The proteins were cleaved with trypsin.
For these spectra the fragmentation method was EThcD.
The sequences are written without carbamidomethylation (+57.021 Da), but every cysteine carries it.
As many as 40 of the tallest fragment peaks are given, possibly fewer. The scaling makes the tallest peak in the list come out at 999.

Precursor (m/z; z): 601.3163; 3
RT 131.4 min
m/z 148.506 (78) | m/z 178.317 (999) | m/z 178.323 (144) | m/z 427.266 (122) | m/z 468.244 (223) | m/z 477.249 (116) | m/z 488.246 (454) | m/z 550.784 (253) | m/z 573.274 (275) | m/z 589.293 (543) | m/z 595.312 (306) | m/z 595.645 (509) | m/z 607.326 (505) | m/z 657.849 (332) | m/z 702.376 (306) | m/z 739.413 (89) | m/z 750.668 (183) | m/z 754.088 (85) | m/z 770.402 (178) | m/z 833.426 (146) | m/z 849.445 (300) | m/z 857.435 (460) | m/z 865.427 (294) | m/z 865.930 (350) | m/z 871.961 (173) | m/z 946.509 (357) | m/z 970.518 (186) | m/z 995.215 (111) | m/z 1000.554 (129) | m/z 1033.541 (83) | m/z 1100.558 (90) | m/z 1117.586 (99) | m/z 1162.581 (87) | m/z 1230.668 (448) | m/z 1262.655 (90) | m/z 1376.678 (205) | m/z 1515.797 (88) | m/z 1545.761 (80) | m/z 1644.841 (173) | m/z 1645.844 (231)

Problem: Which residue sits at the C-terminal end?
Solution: Arginine, written R.

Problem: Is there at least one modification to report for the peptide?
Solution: No modification to report.

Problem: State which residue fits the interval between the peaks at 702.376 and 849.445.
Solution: The spacing comes out at 147.069. That corresponds to phenylalanine (F), residue mass 147.068.

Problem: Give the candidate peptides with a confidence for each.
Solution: QLAPDVESLFLTPSER, confident, 99%

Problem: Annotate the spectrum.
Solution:
427.266: c4
488.246: y4
573.274: z5
589.293: y5
595.312: parent-H2O(3+)
595.645: parent-H2O(3+) iso1
702.376: y6
770.402: c7
833.426: z7
849.445: y7
857.435: c8
946.509: z8
970.518: c9
1033.541: z9
1100.558: b10
1117.586: c10
1162.581: z10
1230.668: c11
1262.655: z11+H
1376.678: z12
1515.797: c14
1644.841: c15
1645.844: c15 iso1

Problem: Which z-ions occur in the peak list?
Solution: z5, z7, z8, z9, z10 and z12.

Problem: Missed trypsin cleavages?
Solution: No, none.

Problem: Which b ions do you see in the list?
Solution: b10.

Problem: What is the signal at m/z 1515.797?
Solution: The peak at m/z 1515.797 is the ion c14, which here means the first 14 residues (QLAPDVESLFLTPS), charge 1+.